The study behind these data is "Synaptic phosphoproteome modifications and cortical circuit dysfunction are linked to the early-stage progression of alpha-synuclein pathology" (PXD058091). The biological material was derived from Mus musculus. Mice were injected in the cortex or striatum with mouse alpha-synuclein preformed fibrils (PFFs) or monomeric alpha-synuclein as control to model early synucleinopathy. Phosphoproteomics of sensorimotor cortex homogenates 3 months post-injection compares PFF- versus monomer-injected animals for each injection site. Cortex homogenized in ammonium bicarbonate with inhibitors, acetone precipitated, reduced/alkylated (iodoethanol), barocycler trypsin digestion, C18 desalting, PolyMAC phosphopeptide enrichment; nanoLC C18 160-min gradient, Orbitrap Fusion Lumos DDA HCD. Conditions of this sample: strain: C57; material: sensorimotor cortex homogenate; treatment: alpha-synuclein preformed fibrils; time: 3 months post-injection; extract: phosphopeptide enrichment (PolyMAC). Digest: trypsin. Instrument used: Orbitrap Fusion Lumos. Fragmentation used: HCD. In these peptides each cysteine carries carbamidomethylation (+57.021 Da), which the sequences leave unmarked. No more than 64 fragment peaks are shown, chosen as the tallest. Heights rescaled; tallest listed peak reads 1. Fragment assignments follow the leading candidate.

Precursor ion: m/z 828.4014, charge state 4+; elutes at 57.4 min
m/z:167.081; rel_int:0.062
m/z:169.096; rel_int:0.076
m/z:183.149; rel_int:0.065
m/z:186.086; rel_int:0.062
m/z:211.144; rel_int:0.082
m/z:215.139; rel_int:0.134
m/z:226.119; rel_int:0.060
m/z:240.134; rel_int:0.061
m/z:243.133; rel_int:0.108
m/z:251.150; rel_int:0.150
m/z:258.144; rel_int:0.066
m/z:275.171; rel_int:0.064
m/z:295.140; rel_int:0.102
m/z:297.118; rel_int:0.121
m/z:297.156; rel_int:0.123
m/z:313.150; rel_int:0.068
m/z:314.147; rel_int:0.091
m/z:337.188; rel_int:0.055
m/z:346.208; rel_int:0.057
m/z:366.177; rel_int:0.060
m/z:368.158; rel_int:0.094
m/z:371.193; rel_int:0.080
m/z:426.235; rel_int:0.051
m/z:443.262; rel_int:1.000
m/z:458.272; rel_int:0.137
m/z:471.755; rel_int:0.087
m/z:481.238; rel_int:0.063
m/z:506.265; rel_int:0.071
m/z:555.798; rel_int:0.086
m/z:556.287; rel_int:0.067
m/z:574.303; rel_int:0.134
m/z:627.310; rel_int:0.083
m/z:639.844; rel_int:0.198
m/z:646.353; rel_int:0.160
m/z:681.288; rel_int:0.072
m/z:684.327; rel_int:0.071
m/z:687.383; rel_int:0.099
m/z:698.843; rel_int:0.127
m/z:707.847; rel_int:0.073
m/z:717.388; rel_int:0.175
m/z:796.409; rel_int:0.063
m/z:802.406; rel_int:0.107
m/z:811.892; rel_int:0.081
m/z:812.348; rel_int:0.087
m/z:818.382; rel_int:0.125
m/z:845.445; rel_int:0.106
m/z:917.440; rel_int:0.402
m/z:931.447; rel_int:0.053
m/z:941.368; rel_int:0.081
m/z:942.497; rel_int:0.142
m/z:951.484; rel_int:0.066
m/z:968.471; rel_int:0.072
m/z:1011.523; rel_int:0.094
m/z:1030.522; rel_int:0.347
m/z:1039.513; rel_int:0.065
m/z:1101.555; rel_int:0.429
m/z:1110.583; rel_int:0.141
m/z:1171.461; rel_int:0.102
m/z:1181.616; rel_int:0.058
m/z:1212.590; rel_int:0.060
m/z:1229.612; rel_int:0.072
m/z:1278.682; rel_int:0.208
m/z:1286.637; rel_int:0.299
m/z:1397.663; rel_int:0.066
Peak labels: 458.272 [y4], 646.353 [y6], 717.388 [y7], 845.445 [y8], 942.497 [y9], 471.755 [y9^2], 251.150 [b2], 366.177 [b3], 681.288 [b6], 941.368 [b8], 1171.461 [b10], 811.892 [b14^2], 1011.523 [y10-H3PO4], 506.265 [y10-H3PO4^2], 1110.583 [y11-H3PO4], 555.798 [y11-H3PO4^2], 1278.682 [y13-H3PO4], 639.844 [y13-H3PO4^2], 295.140 [internal-PSQ-H2O], 297.156 [internal-QPA], 313.150 [internal-PSQ], 426.235 [internal-LPSQ], 481.238 [internal-PSQPA]
Leading candidate: LHDDEAMETEKPLLPSQPAVS(ph)PQASTPVSR
How sure: firm
Other candidates: n/a
Modifications: phosphorylation on S21
Chemical formula: C138H225N38O52PS
Calculated monoisotopic mass: 3309.5588 Da
Precursor error: +5.3 ppm
Share of listed intensity explained: 32%
Cleavages seen: 11 of 29
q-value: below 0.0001
Neutral mass: 3309.576 Da
Looks chimeric with: LEQGQAIDDLMPAQK [z=2] - 243.133 [b2], 275.171 [y2], 346.208 [y3], 371.193 [b3], 443.262 [y4], 574.303 [y5], 627.310 [b6], 687.383 [y6], 917.440 [y8], 1030.522 [y9], 1101.555 [y10], 1229.612 [y11], 1286.637 [y12]